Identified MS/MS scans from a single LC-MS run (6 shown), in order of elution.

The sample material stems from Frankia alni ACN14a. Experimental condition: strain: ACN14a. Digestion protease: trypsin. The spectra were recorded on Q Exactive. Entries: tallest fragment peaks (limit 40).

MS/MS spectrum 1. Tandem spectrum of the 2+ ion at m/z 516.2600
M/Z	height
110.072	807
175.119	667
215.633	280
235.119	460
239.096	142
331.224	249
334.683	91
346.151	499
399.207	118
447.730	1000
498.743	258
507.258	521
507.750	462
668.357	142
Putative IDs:
#1 HPEHAERR: 99%
Precursor mass error: -0.2 ppm | Measured neutral mass: 1030.505 Da
Explained peaks: 175.119 (y1) | 331.224 (y2) | 668.357 (y5) | 334.683 (y5^2) | 399.207 (y6^2) | 447.730 (y7^2) | 235.119 (b2) | 346.151 (b3-H2O) | 507.258 (precursor-H2O^2) | 507.750 (precursor-NH3^2) | 110.072 (H immonium)

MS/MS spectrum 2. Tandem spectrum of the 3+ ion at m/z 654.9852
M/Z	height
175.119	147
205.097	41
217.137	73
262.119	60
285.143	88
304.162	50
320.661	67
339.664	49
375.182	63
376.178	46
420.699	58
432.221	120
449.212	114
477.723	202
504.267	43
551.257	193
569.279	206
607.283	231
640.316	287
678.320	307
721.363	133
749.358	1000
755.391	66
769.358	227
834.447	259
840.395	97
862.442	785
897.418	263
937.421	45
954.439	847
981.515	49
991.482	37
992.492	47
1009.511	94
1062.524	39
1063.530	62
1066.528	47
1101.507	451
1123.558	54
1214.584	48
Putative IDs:
#1 RAYTDAALFGGAEAHQER: 99%
Precursor mass error: -0.3 ppm | Measured neutral mass: 1961.934 Da
Explained peaks: 175.119 (y1) | 304.162 (y2) | 432.221 (y3) | 569.279 (y4) | 285.143 (y4^2) | 640.316 (y5) | 320.661 (y5^2) | 769.358 (y6) | 840.395 (y7) | 420.699 (y7^2) | 897.418 (y8) | 449.212 (y8^2) | 954.439 (y9) | 477.723 (y9^2) | 1101.507 (y10) | 551.257 (y10^2) | 1214.584 (y11) | 607.283 (b5) | 678.320 (b6) | 339.664 (b6^2) | 749.358 (b7) | 375.182 (b7^2) | 862.442 (b8) | 1009.511 (b9) | 1066.528 (b10) | 1123.558 (b11) | 376.178 (y6-H2O^2) | 937.421 (y9-NH3) | 992.492 (b9-NH3) | 721.363 (a7) | 834.447 (a8) | 981.515 (a9) | 205.097 (int(FG)) | 262.119 (int(FGG))

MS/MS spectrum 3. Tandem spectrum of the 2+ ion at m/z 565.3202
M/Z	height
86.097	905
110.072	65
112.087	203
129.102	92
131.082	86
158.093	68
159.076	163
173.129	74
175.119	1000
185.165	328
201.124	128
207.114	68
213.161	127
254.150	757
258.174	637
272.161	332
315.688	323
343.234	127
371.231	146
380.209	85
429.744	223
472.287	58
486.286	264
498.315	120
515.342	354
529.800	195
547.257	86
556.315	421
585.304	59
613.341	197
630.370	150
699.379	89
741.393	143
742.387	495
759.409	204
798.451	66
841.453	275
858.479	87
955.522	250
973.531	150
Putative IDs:
#1 ASLVEDAIRR: 99%
Precursor mass error: +0.6 ppm | Measured neutral mass: 1128.626 Da
Explained peaks: 175.119 (y1) | 515.342 (y4) | 630.370 (y5) | 315.688 (y5^2) | 759.409 (y6) | 380.209 (y6^2) | 858.479 (y7) | 429.744 (y7^2) | 486.286 (y8^2) | 529.800 (y9^2) | 159.076 (b2) | 272.161 (b3) | 371.231 (b4) | 955.522 (b9) | 158.093 (y1-NH3) | 498.315 (y4-NH3) | 613.341 (y5-NH3) | 742.387 (y6-NH3) | 841.453 (y7-NH3) | 254.150 (b3-H2O) | 131.082 (a2) | 343.234 (a4) | 556.315 (precursor-H2O^2) | 173.129 (int(SL-CO)) | 185.165 (int(LV-CO)) | 201.124 (int(SL)) | 213.161 (int(LV)) | 86.097 (L/I immonium) | 112.087 (R-NH3 immonium)

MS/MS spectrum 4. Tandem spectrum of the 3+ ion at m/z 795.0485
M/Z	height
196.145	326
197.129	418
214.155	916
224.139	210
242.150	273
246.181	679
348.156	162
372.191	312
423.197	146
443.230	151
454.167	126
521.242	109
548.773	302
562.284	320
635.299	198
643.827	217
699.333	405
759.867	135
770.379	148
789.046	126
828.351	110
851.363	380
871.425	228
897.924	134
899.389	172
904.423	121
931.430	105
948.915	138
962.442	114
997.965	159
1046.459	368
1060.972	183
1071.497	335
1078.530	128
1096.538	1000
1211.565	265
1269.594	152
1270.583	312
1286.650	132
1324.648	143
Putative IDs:
#1 QIFAEFEGHLDPQTAHGSGDVK: 99%
Precursor mass error: -0.2 ppm | Measured neutral mass: 2382.124 Da
Explained peaks: 246.181 (y2) | 562.284 (y6) | 770.379 (y8) | 871.425 (y9) | 1096.538 (y11) | 548.773 (y11^2) | 1211.565 (y12) | 1324.648 (y13) | 759.867 (y15^2) | 897.924 (y17^2) | 962.442 (y18^2) | 997.965 (y19^2) | 1071.497 (y20^2) | 242.150 (b2) | 1078.530 (y11-H2O) | 224.139 (b2-H2O) | 372.191 (b3-NH3) | 443.230 (b4-NH3) | 904.423 (b8-H2O) | 521.242 (b9-H2O^2) | 1269.594 (b11-H2O) | 1270.583 (b11-NH3) | 635.299 (b11-H2O^2) | 931.430 (b17-NH3^2) | 1060.972 (b20-NH3^2) | 214.155 (a2) | 789.046 (precursor-H2O^3) | 348.156 (int(FAE)) | 423.197 (int(GHLD))

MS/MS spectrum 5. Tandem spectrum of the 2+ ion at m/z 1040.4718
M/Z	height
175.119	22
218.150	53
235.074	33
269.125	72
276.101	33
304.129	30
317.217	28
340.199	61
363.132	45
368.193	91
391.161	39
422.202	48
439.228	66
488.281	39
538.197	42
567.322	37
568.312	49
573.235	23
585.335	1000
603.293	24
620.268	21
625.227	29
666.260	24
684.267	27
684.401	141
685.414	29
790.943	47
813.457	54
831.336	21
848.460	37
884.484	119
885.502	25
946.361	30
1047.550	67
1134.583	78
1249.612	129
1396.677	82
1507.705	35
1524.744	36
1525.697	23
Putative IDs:
#1 ASYSM[Oxidation]QFDSYAEVPGNVAK: 99%
Precursor mass error: +1.7 ppm | Measured neutral mass: 2078.929 Da
Explained peaks: 218.150 (y2) | 317.217 (y3) | 488.281 (y5) | 585.335 (y6) | 684.401 (y7) | 813.457 (y8) | 884.484 (y9) | 1047.550 (y10) | 1134.583 (y11) | 1249.612 (y12) | 1396.677 (y13) | 1524.744 (y14) | 684.267 (b6) | 831.336 (b7) | 946.361 (b8) | 568.312 (y6-NH3) | 1507.705 (y14-NH3) | 304.129 (b3-H2O) | 391.161 (b4-H2O) | 538.197 (b5-H2O) | 620.268 (b6-CH4SO) | 666.260 (b6-H2O) | 235.074 (int(SM[Oxidation])) | 269.125 (int(PGN)) | 276.101 (int(M[Oxidation]Q)) | 363.132 (int(SM[Oxidation]Q)) | 368.193 (int(VPGN)) | 439.228 (int(PGNVA))

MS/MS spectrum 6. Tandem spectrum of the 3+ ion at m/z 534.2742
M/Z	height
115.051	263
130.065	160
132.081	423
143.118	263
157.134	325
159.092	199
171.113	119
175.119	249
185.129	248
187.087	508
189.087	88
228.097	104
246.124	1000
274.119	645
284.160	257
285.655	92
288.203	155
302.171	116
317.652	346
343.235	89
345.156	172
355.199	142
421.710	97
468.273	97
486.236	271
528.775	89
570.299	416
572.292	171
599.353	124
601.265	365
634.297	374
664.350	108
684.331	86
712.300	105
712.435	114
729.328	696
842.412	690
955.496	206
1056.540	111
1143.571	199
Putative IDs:
#1 SWALSTLLQDSSHR: 99%
Precursor mass error: +0.2 ppm | Measured neutral mass: 1599.801 Da
Explained peaks: 175.119 (y1) | 601.265 (y5) | 729.328 (y6) | 842.412 (y7) | 421.710 (y7^2) | 955.496 (y8) | 1056.540 (y9) | 528.775 (y9^2) | 1143.571 (y10) | 572.292 (y10^2) | 664.350 (y12^2) | 274.119 (b2) | 345.156 (b3) | 712.300 (y6-NH3) | 246.124 (a2) | 157.134 (int(AL-CO)) | 185.129 (int(AL)) | 189.087 (int(ST)) | 284.160 (int(LST-H2O)) | 302.171 (int(LST)) | 159.092 (W immonium)